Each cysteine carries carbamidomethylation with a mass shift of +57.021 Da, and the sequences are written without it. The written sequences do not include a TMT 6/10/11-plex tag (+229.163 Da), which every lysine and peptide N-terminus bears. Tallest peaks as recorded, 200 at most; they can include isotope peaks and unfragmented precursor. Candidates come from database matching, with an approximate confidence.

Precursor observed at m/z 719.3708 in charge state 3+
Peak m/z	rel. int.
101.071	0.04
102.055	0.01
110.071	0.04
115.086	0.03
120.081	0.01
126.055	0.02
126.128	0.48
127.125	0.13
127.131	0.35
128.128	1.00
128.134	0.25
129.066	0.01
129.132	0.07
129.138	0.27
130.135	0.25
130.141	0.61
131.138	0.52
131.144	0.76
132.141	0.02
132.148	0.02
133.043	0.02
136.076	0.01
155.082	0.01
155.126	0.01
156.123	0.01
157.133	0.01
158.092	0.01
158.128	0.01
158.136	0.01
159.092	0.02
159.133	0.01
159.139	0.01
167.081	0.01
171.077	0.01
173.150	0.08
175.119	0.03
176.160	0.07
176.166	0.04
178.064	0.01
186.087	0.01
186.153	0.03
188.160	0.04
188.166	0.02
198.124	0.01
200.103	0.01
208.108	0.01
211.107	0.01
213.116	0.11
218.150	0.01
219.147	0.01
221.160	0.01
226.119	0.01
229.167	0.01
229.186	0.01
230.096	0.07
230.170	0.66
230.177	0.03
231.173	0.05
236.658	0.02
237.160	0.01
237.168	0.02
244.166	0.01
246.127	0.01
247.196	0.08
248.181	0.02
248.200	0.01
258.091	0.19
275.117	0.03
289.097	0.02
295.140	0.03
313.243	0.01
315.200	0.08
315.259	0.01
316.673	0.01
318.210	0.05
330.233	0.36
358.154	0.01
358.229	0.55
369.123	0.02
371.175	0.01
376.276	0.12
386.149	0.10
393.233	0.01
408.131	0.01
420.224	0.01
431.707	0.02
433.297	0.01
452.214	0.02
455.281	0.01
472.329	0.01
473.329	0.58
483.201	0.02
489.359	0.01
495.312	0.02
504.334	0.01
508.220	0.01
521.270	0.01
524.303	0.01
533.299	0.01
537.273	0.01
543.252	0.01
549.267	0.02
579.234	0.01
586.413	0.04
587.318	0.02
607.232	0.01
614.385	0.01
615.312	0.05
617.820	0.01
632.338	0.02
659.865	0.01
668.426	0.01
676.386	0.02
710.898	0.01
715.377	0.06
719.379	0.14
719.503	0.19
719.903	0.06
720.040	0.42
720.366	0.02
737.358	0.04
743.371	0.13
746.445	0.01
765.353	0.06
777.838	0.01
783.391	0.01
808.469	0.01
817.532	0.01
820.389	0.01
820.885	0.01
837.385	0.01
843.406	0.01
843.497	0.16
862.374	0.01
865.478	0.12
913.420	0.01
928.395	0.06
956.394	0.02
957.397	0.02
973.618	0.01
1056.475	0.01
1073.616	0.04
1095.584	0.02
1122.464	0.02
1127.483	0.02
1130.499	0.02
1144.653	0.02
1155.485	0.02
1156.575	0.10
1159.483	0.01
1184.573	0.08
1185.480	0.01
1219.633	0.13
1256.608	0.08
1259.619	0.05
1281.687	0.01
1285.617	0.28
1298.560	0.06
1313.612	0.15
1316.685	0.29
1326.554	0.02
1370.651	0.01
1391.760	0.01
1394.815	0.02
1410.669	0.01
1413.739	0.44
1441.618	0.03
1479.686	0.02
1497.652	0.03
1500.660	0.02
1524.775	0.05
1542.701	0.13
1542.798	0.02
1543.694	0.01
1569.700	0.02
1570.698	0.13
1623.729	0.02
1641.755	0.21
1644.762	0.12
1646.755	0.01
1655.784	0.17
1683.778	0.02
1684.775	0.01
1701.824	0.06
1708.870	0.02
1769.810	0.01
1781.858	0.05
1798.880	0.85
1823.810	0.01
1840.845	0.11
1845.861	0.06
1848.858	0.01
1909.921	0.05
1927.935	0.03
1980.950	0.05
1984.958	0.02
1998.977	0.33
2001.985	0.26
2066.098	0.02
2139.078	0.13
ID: QPCQPPPQEPCIPK + a sodium ion in place of a proton (+21.982 Da) (site open) 0.90
Explained peaks:
* 101.071 = immonium Q
* 126.128 = reporter
* 127.125 = reporter
* 127.131 = reporter
* 128.128 = reporter
* 128.134 = reporter
* 129.132 = reporter
* 129.138 = reporter
* 130.135 = reporter
* 130.141 = reporter
* 131.138 = reporter
* 131.144 = reporter
* 132.141 = reporter isotope
* 132.148 = reporter isotope
* 133.043 = immonium C(cam)
* 198.124 = QP-CO internal
* 226.119 = QP internal
* 230.096 = PC-CO internal
* 230.170 = cleaved tag
* 231.173 = cleaved tag isotope
* 237.168 = y2 2+
* 258.091 = PC internal
* 289.097 = CQ internal
* 330.233 = a1
* 358.229 = b1
* 371.175 = PCI internal
* 376.276 = y1
* 386.149 = PCQ internal
* 420.224 = QPPP internal
* 455.281 = b2
* 473.329 = y2
* 483.201 = PCQP internal
* 586.413 = y3
* 587.318 = a3
* 615.312 = b3
* 715.377 = a4
* 743.371 = b4
* 746.445 = y4
* 843.497 = y5
* 1219.633 = y8
* 1285.617 = a9
* 1313.612 = b9
* 1316.685 = y9
* 1410.669 = b10
* 1413.739 = y10
* 1524.775 = y11-NH3
* 1542.701 = a11
* 1543.694 = a11 isotope
* 1570.698 = b11
* 1655.784 = a12
* 1683.778 = b12
* 1684.775 = b12 isotope
* 1701.824 = y12
* 1781.858 = y13-NH3
* 1798.880 = y13

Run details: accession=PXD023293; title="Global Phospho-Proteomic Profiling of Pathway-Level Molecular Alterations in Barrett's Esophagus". In terms of species, the sample is from Homo sapiens. Recorded for this sample: material: esophageal biopsy; multiplexed: Barrett's esophagus, paired adjacent normal and non-Barrett's control biopsies. Digested with trypsin. Analysis was carried out on Q Exactive HF-X. Fragment m/z values are singly charged equivalents where a charge could be assigned, and as recorded otherwise.